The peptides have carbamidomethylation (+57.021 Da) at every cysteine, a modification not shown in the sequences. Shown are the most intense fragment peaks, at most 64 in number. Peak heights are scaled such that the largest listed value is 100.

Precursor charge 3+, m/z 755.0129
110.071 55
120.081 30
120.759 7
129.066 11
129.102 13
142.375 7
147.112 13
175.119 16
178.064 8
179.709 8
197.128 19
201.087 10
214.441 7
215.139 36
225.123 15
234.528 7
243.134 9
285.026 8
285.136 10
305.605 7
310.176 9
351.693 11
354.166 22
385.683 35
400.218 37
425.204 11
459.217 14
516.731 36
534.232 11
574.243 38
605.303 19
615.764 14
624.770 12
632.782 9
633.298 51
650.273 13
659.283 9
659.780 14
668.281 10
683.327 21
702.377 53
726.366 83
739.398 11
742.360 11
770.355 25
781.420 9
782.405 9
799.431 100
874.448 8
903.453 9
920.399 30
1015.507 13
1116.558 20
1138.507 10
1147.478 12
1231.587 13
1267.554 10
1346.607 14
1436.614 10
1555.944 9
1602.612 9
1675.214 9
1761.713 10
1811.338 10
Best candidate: N[Deamidated]RDFVHFDDTSEPPTETVR
Reliability: 0.95
Theoretical neutral mass: 2262.0189 Da | Precursor error: -0.9 ppm | Bonds covered: 11 of 18 | From protein: Alpha-2-macroglobulin (A2M, Q7SIH1) | Organism: Bos taurus | Order not fixed by the main ion series: N1-F4, P14-V18
Peaks accounted for: 110.071 = H immonium, 120.081 = F immonium, 175.119 = y1, 285.136 = int(HF), 351.693 = y6^2, 385.683 = b6^2, 400.218 = y7^2, 425.204 = int(EPPT), 459.217 = b7^2, 516.731 = b8^2, 534.232 = b4, 574.243 = b9^2, 605.303 = a5, 615.764 = b10-18^2, 624.770 = b10^2, 633.298 = b5, 659.283 = b11-18^2, 659.780 = b11-18^2 iso1, 668.281 = b11^2, 702.377 = y6, 742.360 = a6, 770.355 = b6, 781.420 = y7-18, 782.405 = y7-17, 799.431 = y7, 1015.507 = y9, 1116.558 = y10, 1147.478 = b9, 1231.587 = y11, 1346.607 = y12

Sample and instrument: This sample is of Homo sapiens origin. Conditions of this sample: strain: TC-71; material: extracellular vesicles from cell culture medium; health: Ewing sarcoma; medium: IMDM with 10% vesicle-depleted fetal bovine serum; time: 24 h conditioning; extract: RIPA lysate, tryptic digest. Digestion: trypsin. MS instrument: Q Exactive.